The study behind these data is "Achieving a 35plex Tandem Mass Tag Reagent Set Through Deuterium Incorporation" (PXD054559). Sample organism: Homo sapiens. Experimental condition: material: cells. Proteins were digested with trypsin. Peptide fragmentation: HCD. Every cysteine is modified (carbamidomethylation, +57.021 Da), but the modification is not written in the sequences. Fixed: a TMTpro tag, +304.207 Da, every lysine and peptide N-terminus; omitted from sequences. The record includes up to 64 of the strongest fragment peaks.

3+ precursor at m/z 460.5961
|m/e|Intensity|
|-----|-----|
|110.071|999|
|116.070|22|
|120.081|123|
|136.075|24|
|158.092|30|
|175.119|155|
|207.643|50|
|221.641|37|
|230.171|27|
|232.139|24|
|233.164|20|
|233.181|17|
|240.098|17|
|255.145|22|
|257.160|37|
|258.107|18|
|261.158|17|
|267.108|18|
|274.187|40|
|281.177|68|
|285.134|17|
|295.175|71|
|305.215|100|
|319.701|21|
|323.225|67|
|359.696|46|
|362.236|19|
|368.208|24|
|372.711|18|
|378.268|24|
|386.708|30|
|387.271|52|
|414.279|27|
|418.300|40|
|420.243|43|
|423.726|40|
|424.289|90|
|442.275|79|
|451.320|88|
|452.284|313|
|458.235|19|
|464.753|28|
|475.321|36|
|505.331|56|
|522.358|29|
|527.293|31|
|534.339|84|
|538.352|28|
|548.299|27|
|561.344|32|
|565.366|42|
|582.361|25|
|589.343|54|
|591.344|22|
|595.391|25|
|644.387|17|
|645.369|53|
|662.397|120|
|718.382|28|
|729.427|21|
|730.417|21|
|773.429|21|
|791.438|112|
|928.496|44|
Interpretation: FHEQFIVR [very strong]
Formula: C59[13C]7H99N15[15N]2O15
Calculated monoisotopic mass: 1378.7682 Da
From protein: Fragile X messenger ribonucleoprotein 1 (FMR1, Q06787)
Order not fixed by the main ion series: none
Fragment matches: H immonium = 110.071, F immonium = 120.081, y(1)-NH3 = 158.092, y(1) = 175.119, FI-CO internal = 233.164, EQ-H2O internal = 240.098, y(2)-NH3 = 257.160, EQ internal = 258.107, FI internal = 261.158, HE internal = 267.108, y(2) = 274.187, b(2)++ = 295.175, tag ion = 305.215, b(3)++ = 359.696, y(3) = 387.271, b(4)++ = 423.726, a(1) = 424.289, b(1) = 452.284, y(7)++ = 464.753, y(4) = 534.339, a(2) = 561.344, b(2) = 589.343, y(5)-NH3 = 645.369, y(5) = 662.397, b(3) = 718.382, y(6)-H2O = 773.429, y(6) = 791.438, y(7) = 928.496